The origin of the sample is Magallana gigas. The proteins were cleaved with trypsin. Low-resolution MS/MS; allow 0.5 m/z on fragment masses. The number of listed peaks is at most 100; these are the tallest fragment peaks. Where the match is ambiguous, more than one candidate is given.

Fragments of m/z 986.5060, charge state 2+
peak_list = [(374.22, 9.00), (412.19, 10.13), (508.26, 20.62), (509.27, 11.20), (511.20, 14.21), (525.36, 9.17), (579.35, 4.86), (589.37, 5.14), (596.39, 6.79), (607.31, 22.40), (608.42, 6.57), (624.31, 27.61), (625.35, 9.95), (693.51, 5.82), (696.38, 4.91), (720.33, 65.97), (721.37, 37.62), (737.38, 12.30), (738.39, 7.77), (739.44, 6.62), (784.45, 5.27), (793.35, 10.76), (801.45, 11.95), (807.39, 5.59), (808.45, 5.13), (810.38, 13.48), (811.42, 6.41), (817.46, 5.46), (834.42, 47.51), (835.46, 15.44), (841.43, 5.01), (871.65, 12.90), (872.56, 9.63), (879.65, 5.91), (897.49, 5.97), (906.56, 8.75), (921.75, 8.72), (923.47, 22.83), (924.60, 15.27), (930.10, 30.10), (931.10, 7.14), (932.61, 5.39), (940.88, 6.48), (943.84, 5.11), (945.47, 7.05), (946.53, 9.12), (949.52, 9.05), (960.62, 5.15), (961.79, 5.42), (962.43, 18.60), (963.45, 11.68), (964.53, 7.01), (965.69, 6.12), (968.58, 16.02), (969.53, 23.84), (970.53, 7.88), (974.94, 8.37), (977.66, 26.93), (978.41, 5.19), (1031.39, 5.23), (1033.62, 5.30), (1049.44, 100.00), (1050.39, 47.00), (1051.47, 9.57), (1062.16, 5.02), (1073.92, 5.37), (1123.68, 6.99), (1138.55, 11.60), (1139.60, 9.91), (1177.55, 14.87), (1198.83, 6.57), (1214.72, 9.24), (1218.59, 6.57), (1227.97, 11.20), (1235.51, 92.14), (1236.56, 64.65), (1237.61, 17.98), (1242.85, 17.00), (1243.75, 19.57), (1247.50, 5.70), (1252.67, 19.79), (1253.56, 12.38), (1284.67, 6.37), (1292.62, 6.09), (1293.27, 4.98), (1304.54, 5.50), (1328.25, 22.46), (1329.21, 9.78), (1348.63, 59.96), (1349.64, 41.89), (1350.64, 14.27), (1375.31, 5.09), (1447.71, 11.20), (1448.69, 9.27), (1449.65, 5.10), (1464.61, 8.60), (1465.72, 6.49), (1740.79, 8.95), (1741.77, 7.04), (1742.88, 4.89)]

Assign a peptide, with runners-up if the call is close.
  IPANEVLWSQNPDYIGR, probability 0.90

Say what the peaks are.
508.26 y4 or b5-NH3, 525.36 b5 or y9++, 596.39 a6, 607.31 b6-NH3, 608.42 b6-NH3 13C, 624.31 b6, 625.35 b6 13C, 720.33 y6, 721.37 y6 13C, 737.38 b7, 834.42 y7, 835.46 y7 13C, 923.47 b8, 924.60 b8 13C, 930.10 y16++, 945.47 y8-NH3, 962.43 y8, 963.45 y8 13C, 977.66 precursor-H2O++, 1031.39 y9-H2O, 1049.44 y9, 1050.39 y9 13C, 1138.55 b10, 1139.60 b10 13C, 1218.59 y10-NH3, 1235.51 y10, 1236.56 y10 13C, 1252.67 b11, 1253.56 b11 13C, 1348.63 y11, 1447.71 y12, 1448.69 y12 13C, 1464.61 b13, 1465.72 b13 13C, 1740.79 b15, 1741.77 b15 13C

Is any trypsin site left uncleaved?
No site was missed.

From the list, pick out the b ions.
b6, b7, b8, b10, b11, b13 and b15.

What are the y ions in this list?
y6, y7, y8, y9, y10, y11, y12 and y16.

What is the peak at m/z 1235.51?
m/z 1235.51 is due to y10, that is, the last 10 residues (WSQNPDYIGR), charge 1+.